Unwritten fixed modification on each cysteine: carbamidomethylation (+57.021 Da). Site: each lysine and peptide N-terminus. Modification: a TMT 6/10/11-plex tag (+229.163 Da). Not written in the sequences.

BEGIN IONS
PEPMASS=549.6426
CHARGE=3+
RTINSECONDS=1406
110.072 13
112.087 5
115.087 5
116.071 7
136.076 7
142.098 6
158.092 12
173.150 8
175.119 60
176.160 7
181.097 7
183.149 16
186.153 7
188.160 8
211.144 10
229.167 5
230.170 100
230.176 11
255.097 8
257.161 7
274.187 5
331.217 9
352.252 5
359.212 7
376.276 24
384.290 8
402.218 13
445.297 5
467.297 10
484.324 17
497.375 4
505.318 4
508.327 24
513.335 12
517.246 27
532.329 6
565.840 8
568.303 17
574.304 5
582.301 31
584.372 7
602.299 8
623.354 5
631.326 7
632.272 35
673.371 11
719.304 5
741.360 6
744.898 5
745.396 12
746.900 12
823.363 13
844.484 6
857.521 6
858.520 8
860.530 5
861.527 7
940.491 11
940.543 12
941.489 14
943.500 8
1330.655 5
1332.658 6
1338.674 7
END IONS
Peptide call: GDDDSSKPIVR
Certainty: near certain, 99%
Mods: only the fixed ones
Precursor error: +1.1 ppm
Share of listed intensity explained: 48%
Cleavages seen: 7 of 10
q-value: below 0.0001
Organism: Homo sapiens
Precursor neutral mass: 1645.906 Da
Peak identities: [(112.087, "immonium R-NH3"), (158.092, "y1-NH3+"), (175.119, "y1+"), (230.170, "cleaved tag"), (257.161, "y2-NH3+"), (274.187, "y2+"), (402.218, "b2+"), (467.297, "y4-NH3+"), (484.324, "y4+"), (508.327, "y7++"), (517.246, "b3+"), (532.329, "int(SSK)"), (565.840, "y8++"), (582.301, "b7++"), (623.354, "y9++"), (632.272, "b4+"), (719.304, "b5+")]

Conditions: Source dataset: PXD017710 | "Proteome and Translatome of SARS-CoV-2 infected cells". The sample was taken from Homo sapiens. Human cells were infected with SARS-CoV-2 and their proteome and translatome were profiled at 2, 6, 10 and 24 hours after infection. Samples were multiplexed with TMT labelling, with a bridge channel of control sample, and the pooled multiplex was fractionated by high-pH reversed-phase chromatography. Sample conditions: run type: fraction series; material: cells; fraction: 2. Protein digestion was performed with trypsin. Recorded with HCD fragmentation (instrument: Q Exactive HF).